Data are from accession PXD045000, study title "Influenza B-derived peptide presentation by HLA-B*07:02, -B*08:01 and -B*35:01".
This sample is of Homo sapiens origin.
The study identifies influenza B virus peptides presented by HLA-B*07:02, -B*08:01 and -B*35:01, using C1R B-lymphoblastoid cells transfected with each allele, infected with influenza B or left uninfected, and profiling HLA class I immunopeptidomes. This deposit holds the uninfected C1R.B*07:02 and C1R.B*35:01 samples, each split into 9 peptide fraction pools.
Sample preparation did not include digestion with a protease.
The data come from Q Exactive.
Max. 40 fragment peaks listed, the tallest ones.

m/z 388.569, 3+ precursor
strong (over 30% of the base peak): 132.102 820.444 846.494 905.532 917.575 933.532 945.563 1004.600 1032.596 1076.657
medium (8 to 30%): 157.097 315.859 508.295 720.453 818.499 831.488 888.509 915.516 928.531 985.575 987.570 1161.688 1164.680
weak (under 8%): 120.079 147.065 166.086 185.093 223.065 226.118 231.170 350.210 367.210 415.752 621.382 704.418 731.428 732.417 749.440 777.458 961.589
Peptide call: SPQKKNHLVL [0.98]
Modified residues: none; Molecular formula: C52H90N16O14; Matched intensity: 56%; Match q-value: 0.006; Protein: Protein mono-ADP-ribosyltransferase PARP14 (PARP14, Q460N5); Residues: 1411-1420; Taxon: Homo sapiens; Measured neutral mass: 1162.685 Da; Stretches of unproven order: Q3-H7
Peak assignments:
  132.102 y1
  157.097 a2
  185.093 b2
  226.118 internal PQ
  231.170 y2
  820.444 b7
  905.532 a8
  915.516 b8-H2O
  933.532 b8
  1004.600 a9
  1032.596 b9
  1076.657 y9